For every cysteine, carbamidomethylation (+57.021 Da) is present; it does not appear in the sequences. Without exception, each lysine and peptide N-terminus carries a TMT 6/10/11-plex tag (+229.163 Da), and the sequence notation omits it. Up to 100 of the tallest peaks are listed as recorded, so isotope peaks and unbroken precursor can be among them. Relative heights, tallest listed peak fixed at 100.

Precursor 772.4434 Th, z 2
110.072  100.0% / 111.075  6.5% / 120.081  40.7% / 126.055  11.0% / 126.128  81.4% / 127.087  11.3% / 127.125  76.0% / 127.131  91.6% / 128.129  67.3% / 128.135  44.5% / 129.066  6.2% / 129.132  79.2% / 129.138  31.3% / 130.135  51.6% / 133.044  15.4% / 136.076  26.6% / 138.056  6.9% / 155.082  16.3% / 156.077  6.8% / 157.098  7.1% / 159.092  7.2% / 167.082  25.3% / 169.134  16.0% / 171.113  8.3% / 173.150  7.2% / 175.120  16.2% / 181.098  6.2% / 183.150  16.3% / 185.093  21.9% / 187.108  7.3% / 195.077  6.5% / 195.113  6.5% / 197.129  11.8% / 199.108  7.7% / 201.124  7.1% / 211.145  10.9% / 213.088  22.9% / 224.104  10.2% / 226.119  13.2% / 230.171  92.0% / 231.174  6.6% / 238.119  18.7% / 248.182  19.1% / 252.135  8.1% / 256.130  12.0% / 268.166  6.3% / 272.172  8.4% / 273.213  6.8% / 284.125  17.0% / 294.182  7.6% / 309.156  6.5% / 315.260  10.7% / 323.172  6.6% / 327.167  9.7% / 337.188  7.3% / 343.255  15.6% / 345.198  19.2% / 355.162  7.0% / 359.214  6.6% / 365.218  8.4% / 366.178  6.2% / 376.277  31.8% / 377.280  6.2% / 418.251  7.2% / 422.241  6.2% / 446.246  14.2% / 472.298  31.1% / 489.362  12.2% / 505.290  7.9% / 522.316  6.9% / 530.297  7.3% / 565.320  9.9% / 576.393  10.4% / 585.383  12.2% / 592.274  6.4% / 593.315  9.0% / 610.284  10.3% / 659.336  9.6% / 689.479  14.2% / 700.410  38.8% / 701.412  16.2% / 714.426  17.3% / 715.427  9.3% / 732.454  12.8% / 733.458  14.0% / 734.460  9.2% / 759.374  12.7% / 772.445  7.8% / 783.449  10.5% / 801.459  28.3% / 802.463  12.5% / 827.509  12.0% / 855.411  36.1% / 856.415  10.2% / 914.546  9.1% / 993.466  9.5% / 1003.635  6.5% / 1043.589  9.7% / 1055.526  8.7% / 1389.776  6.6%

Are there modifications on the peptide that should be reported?
Yes: deamidation on N5.

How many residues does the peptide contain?
It contains 9 residues.

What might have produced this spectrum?
1. DTFFN(deam)LSLK, 0.99

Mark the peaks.
230.171 whole tag
127.131 reporter ion
126.128 reporter ion
129.132 reporter ion
127.125 reporter ion
128.129 reporter ion
130.135 reporter ion
128.135 reporter ion
120.081 imm. F
855.411 b5
376.277 y1
129.138 reporter ion
345.198 b1
446.246 b2
689.479 y4
489.362 y2
576.393 y3
856.415 b5 isotope
565.320 a3
593.315 b3
1055.526 b7
772.445 precursor++
418.251 a2
231.174 whole tag isotope
377.280 y1 isotope

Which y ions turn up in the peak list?
y1, y2, y3 and y4.

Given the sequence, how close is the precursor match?
Expected m/z 772.4422; deviation +1.5 ppm.

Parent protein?
N-acetyllactosaminide beta-1,3-N-acetylglucosaminyltransferase 2 (B3GNT2, Q9Z222), residues 215 to 223.